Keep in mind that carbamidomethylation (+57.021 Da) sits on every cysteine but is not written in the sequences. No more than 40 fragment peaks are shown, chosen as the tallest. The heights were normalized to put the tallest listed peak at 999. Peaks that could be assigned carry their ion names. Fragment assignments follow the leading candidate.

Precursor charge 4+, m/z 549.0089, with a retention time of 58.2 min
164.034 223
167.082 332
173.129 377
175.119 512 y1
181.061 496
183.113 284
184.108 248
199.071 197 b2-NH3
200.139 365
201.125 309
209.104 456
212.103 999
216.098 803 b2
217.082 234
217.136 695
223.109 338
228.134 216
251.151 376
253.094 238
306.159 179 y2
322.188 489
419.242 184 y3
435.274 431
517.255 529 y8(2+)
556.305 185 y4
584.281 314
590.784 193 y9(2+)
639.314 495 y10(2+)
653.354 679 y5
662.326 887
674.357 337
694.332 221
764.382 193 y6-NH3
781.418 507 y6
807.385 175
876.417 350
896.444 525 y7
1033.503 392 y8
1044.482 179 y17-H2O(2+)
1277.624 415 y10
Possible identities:
#1 SQPNLDTCPFHDQPHLMR	high, 99%
Modified residues: only the fixed ones
Chemical formula: C93H141N29O29S2
Theoretical neutral mass: 2191.9891 Da
Mass error: +7.9 ppm
Cleavages seen: 11 of 17
Protein: Cystatin C (CST3, D5MTH1)
Position in protein: 103-120
Protein's organism: Felis catus
Measured neutral mass: 2192.006 Da

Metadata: Organism(s): Felis catus. The sample: material: brain tissue; health: healthy. Enzyme: trypsin. Which instrument and fragmentation? Q Exactive HF and HCD.